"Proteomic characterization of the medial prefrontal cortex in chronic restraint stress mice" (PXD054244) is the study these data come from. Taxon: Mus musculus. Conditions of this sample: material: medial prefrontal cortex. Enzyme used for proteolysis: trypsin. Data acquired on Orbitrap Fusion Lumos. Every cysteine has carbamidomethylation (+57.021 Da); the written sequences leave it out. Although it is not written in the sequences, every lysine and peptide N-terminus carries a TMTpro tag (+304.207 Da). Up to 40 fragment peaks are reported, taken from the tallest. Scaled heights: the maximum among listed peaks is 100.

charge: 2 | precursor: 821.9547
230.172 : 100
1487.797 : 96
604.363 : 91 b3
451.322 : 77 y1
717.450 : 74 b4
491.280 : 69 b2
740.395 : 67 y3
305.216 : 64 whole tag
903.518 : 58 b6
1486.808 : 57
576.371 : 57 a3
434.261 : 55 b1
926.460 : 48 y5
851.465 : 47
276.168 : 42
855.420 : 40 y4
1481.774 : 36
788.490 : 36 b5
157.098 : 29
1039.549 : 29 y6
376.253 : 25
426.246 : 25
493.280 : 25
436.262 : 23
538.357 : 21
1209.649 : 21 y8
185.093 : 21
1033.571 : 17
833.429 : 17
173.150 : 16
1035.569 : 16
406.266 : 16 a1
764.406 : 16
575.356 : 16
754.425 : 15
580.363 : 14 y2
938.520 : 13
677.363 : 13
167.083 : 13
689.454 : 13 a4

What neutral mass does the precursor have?
Mass (neutral) 1641.895 Da, computed as (m/z − 1.00728) × 2.

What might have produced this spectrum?
EGILADCEK
Estimated confidence: very high
Likely co-fragmented peptide: MGPSSSPIPSPSPSPTDSK, 3+, precursor 822.10. Ions: 493.280 -> b2 | 538.357 -> y2 | 677.363 -> b4 | 754.425 -> y4 | 938.520 -> y6 | 1035.569 -> y7